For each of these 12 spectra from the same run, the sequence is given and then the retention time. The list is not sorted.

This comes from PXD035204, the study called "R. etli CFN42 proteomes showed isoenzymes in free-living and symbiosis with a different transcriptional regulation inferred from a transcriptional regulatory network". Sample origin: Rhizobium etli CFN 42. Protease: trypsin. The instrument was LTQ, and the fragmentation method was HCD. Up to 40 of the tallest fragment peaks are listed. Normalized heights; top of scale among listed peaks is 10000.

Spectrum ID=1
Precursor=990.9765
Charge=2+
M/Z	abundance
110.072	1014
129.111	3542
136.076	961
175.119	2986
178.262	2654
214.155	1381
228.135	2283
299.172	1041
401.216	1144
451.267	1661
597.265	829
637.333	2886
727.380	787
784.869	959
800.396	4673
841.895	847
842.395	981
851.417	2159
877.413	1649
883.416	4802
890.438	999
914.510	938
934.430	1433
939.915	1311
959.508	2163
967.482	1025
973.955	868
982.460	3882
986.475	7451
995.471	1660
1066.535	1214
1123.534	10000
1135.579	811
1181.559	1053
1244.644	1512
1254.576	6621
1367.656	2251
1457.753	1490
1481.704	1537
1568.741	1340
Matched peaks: [(175.12, "y1+"), (451.27, "y3+"), (637.33, "y5+"), (800.40, "y6+"), (986.48, "y7+"), (1123.53, "y8+"), (1254.58, "y9+"), (1367.66, "y10+"), (1481.70, "y11+"), (1568.74, "y12+"), (784.87, "y12++"), (841.90, "y13++"), (877.41, "y14++"), (934.43, "y15++"), (228.14, "b2+"), (299.17, "b3+"), (727.38, "b7+"), (995.47, "b9+"), (1181.56, "b10+"), (597.27, "b6-NH3+"), (967.48, "a9+"), (982.46, "parent-NH3++"), (110.07, "immonium H"), (136.08, "immonium Y"), (842.40, "y13++ M+1")]
Call: LNANSNLMHWYGELYR 0.99
tR = 138.1 min

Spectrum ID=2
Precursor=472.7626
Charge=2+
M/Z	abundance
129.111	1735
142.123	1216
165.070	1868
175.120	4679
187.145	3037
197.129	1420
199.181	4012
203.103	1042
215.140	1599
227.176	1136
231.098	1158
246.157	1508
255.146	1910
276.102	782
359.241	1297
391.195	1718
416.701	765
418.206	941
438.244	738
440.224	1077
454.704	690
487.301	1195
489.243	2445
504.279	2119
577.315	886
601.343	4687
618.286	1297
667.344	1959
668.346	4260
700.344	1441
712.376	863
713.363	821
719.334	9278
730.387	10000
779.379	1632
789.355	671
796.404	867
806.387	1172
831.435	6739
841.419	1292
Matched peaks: [(175.12, "y1+"), (246.16, "y2+"), (359.24, "y3+"), (487.30, "y4+"), (601.34, "y5+"), (730.39, "y6+"), (831.44, "y7+"), (215.14, "b2+"), (712.38, "y6-H2O+"), (713.36, "y6-NH3+"), (197.13, "b2-H2O+"), (187.15, "a2+"), (203.10, "int. TE-CO"), (231.10, "int. TE")]
Call: LTENQLAR 0.99
tR = 41.7 min

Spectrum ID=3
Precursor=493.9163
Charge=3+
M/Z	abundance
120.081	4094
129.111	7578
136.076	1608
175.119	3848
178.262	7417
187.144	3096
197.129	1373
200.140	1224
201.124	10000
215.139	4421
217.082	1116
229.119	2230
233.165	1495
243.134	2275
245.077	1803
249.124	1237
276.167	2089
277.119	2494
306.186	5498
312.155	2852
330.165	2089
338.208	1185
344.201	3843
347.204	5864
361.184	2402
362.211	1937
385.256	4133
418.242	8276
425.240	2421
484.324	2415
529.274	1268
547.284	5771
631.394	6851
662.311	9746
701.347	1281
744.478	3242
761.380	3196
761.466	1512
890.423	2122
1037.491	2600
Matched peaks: [(175.12, "y1+"), (276.17, "y2+"), (347.20, "y3+"), (418.24, "y4+"), (547.28, "y5+"), (662.31, "y6+"), (761.38, "y7+"), (890.42, "y8+"), (1037.49, "y9+"), (229.12, "b2+"), (330.17, "b3+"), (529.27, "y5-H2O+"), (312.16, "b3-H2O+"), (425.24, "b4-H2O+"), (701.35, "b6-H2O+"), (201.12, "a2+"), (187.14, "int. LT-CO"), (197.13, "int. LT-H2O"), (215.14, "int. LT"), (217.08, "int. DE-CO"), (245.08, "int. DE"), (249.12, "int. FE-CO"), (277.12, "int. FE"), (362.21, "int. TLF"), (120.08, "immonium F")]
Call: DLTLFEVDEAATR 0.99
tR = 154.8 min

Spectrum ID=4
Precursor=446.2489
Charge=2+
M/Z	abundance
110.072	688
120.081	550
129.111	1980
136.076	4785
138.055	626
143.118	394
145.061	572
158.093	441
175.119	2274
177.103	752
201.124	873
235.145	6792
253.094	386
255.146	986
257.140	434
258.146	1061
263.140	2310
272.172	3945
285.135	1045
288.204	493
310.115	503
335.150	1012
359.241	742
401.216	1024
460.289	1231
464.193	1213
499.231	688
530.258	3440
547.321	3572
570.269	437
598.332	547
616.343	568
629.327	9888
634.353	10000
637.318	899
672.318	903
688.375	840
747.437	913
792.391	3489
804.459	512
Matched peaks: [(175.12, "y1+"), (288.20, "y2+"), (359.24, "y3+"), (460.29, "y4+"), (547.32, "y5+"), (634.35, "y6+"), (747.44, "y7+"), (804.46, "y8+"), (145.06, "b2+"), (258.15, "b3+"), (158.09, "y1-NH3+"), (616.34, "y6-H2O+")]
Call: SGLSSTAIR 0.99
Probably mixed in: VYVEEPR, charge 2, m/z 446.23; its peaks: b2+ 263.14, y2+ 272.17, y3+ 401.22, y4+ 530.26, y5+ 629.33, y6+ 792.39
tR = 45.4 min

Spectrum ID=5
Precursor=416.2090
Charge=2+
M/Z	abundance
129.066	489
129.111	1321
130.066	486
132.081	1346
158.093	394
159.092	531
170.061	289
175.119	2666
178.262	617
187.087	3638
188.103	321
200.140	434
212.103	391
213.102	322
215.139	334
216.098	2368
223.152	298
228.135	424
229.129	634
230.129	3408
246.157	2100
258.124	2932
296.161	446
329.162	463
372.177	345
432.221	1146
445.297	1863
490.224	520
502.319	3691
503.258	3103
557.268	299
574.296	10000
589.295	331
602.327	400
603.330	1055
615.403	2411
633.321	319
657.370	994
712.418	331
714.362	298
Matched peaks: [(175.12, "y1+"), (246.16, "y2+"), (432.22, "y4+"), (503.26, "y5+"), (574.30, "y6+"), (258.12, "b2+"), (329.16, "b3+"), (158.09, "y1-NH3+"), (229.13, "y2-NH3+"), (557.27, "y6-NH3+"), (372.18, "y7-NH3++"), (230.13, "a2+"), (129.07, "int. AG"), (159.09, "immonium W")]
Call: AWAAGEAR 0.99
tR = 37.1 min

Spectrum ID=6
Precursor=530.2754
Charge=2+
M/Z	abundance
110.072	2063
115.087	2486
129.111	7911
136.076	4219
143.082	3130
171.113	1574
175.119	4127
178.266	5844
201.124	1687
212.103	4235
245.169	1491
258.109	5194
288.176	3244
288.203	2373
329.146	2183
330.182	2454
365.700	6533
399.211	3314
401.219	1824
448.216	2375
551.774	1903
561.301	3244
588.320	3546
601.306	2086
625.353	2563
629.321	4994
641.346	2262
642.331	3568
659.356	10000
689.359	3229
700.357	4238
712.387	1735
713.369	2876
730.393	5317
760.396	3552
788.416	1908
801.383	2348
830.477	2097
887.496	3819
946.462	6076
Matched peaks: [(175.12, "y1+"), (448.22, "y4+"), (561.30, "y5+"), (689.36, "y6+"), (760.40, "y7+"), (946.46, "y9+"), (171.11, "b2+")]
Call: IGEAQLESGR 0.99
tR = 49.3 min

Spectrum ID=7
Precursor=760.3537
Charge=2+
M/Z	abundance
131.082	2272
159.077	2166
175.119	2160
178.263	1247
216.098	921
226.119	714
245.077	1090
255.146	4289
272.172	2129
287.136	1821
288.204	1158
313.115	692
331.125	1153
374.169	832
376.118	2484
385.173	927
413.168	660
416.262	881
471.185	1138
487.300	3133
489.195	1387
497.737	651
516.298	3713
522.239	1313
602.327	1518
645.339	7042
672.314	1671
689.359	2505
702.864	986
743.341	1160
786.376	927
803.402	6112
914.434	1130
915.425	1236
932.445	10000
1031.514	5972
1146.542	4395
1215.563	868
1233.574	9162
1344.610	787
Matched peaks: [(175.12, "y1+"), (288.20, "y2+"), (416.26, "y3+"), (487.30, "y4+"), (602.33, "y5+"), (689.36, "y6+"), (803.40, "y7+"), (932.45, "y8+"), (1031.51, "y9+"), (1146.54, "y10+"), (1233.57, "y11+"), (159.08, "b2+"), (287.14, "b3+"), (374.17, "b4+"), (489.20, "b5+"), (786.38, "y7-NH3+"), (914.43, "y8-H2O+"), (915.43, "y8-NH3+"), (1215.56, "y11-H2O+"), (1344.61, "y12-NH3+"), (672.31, "y12-H2O++"), (471.19, "b5-H2O+"), (131.08, "a2+"), (216.10, "int. QS"), (313.12, "int. QSD-H2O"), (331.13, "int. QSD")]
Call: SAQSDVENSDAQLR 0.99
tR = 52.8 min

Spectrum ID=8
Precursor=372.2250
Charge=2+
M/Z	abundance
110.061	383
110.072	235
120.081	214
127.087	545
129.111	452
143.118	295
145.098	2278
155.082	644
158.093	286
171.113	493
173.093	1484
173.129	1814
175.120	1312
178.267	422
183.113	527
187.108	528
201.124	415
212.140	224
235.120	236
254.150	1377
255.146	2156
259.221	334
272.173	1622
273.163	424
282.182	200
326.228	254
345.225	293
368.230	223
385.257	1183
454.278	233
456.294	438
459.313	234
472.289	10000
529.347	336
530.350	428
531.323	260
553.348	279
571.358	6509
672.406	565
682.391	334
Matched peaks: [(175.12, "y1+"), (272.17, "y2+"), (385.26, "y3+"), (472.29, "y4+"), (201.12, "b2+"), (158.09, "y1-NH3+"), (255.15, "y2-NH3+"), (368.23, "y3-NH3+"), (454.28, "y4-H2O+"), (183.11, "b2-H2O+"), (254.15, "b3-H2O+"), (173.13, "a2+")]
Call: LSASLPR 0.98
tR = 66.2 min

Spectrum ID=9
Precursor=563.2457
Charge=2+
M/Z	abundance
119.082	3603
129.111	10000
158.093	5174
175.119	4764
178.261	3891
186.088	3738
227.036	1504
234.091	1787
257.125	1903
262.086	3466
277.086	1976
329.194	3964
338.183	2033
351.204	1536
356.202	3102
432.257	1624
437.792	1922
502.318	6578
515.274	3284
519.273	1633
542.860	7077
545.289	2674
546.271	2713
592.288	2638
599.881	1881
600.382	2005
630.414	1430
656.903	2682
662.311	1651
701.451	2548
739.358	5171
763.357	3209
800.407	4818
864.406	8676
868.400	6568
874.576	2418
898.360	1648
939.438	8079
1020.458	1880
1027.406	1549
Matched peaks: [(175.12, "y1+"), (329.19, "y3+"), (515.27, "y4+"), (662.31, "y5+"), (763.36, "y6+"), (864.41, "y7+"), (262.09, "b2+"), (158.09, "y1-NH3+"), (800.41, "y7-CH4SO+"), (234.09, "a2+")]
Call: TC(+57.02)TTM(+15.99)WPGR 0.99
tR = 52.2 min

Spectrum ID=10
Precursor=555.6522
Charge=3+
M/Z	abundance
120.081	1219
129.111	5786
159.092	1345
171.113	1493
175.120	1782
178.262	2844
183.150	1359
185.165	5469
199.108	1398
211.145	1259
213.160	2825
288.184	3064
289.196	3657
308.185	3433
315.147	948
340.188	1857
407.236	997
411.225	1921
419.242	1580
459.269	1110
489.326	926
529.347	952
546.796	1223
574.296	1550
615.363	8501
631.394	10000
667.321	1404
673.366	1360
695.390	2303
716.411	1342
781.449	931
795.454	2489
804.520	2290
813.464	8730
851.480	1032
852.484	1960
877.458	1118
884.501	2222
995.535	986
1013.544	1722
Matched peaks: [(175.12, "y1+"), (419.24, "y3+"), (615.36, "y5+"), (308.19, "y5++"), (716.41, "y6+"), (813.46, "y7+"), (407.24, "y7++"), (884.50, "y8+"), (1013.54, "y9+"), (213.16, "b2+"), (781.45, "b8+"), (852.48, "b9+"), (795.45, "y7-H2O+"), (995.54, "y9-H2O+"), (185.17, "a2+"), (171.11, "int. VA"), (183.15, "int. PL-CO"), (199.11, "int. TP"), (211.15, "int. PL"), (340.19, "int. PLE"), (411.23, "int. PLEA"), (120.08, "immonium F")]
Call: LVAGTPLEAPTPVFPR 0.99
tR = 143.6 min

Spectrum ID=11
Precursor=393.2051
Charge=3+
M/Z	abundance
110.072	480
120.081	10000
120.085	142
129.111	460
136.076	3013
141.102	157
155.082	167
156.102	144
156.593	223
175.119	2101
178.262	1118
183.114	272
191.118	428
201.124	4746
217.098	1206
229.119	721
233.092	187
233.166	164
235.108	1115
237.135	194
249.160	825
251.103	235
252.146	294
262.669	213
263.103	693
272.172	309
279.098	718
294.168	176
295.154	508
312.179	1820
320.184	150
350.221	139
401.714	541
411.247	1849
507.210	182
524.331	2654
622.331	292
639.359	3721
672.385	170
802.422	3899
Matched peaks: [(175.12, "y1+"), (312.18, "y2+"), (156.59, "y2++"), (411.25, "y3+"), (524.33, "y4+"), (262.67, "y4++"), (639.36, "y5+"), (320.18, "y5++"), (802.42, "y6+"), (401.71, "y6++"), (263.10, "b2+"), (294.17, "y2-H2O+"), (295.15, "y2-NH3+"), (622.33, "y5-NH3+"), (235.11, "a2+"), (201.12, "int. DI-CO"), (229.12, "int. DI"), (237.14, "int. VH"), (251.10, "int. YD-CO"), (279.10, "int. YD"), (350.22, "int. LVH"), (507.21, "int. DIYD"), (110.07, "immonium H"), (120.08, "immonium F"), (136.08, "immonium Y")]
Call: FDIYDLVHR 0.99
tR = 137.1 min

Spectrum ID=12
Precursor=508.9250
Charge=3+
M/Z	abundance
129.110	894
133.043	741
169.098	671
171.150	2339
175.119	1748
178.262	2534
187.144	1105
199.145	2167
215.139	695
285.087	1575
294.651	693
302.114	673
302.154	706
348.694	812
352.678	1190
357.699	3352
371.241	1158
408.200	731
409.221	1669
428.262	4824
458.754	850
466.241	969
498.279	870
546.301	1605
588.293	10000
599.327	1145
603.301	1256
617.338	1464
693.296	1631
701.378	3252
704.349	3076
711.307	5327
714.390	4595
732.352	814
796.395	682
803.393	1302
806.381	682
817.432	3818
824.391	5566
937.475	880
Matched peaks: [(175.12, "y1+"), (371.24, "y3+"), (428.26, "y4+"), (588.29, "y5+"), (294.65, "y5++"), (701.38, "y6+"), (408.20, "b5+"), (711.31, "b8+"), (824.39, "b9+"), (937.48, "b10+"), (693.30, "b8-H2O+"), (806.38, "b9-H2O+"), (796.40, "a9+"), (133.04, "immonium C(cam)")]
Call: AAGHASSEIIC(+57.02)GPVR 0.99
tR = 56.1 min